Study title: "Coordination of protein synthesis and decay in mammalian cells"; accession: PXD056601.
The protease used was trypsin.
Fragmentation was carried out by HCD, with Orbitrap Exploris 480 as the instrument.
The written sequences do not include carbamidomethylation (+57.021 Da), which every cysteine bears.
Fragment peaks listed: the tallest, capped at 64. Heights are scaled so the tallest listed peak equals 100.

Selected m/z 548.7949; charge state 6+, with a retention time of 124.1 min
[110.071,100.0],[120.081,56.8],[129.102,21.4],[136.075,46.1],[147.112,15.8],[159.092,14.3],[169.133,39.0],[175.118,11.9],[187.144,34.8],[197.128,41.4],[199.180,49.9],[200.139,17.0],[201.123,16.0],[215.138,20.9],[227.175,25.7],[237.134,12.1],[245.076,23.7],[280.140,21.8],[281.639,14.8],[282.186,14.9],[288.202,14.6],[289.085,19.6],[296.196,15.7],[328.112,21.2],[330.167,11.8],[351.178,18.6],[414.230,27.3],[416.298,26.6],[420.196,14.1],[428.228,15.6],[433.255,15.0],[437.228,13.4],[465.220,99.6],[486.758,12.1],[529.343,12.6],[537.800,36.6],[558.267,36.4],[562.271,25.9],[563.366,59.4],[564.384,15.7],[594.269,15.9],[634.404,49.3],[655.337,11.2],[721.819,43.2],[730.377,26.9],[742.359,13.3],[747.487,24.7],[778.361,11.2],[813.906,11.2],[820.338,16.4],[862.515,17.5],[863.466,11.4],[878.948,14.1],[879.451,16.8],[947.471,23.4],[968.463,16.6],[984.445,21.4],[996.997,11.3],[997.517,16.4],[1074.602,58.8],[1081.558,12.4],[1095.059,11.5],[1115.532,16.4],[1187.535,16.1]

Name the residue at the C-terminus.
Lysine [K].

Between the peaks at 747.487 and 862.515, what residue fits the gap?
Gap 115.028: aspartate (D), residue mass 115.027.

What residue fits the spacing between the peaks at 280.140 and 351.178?
The observed gap, 71.038, agrees with the residue mass of alanine (A), 71.037.

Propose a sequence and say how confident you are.
AAHANPPTLLLPVVHMLEGHDPDDLAFLRK, 0.99

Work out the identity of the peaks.
147.112 y1, 416.298 y3, 563.366 y4, 282.186 y4++, 634.404 y5, 747.487 y6, 862.515 y7, 1074.602 y9, 537.800 y9++, 878.948 y15++, 947.471 y16++, 996.997 y17++, 1095.059 y19++, 730.377 y19+++, 280.140 b3, 351.178 b4, 465.220 b5, 562.271 b6, 281.639 b6++, 330.167 b7++, 437.228 b9++, 129.102 y1-H2O, 200.139 y3-NH3++, 655.337 y11-NH3++, 742.359 b8-H2O, 428.228 b9-H2O++, 169.133 internal PV-CO, 187.144 internal TL-CO, 197.128 internal PV, 199.180 internal LL-CO, 215.138 internal TL, 227.175 internal LL, 237.134 internal VH, 296.196 internal PVV, 328.112 internal DPD, 420.196 internal HANP, 433.255 internal PVVH, 110.071 imm H, 120.081 imm F, 879.451 y15++ M+1

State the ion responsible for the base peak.
The peak at m/z 110.071 is imm H: the immonium ion of histidine.

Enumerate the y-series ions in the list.
y1, y3, y4, y5, y6, y7, y9, y15, y16, y17 and y19.

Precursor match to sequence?
The calculated value is m/z 548.7954, and the resulting error is -0.8 ppm.

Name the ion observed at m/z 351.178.
You are looking at b4 at m/z 351.178, which corresponds to the first 4 residues (AAHA), charge 1+.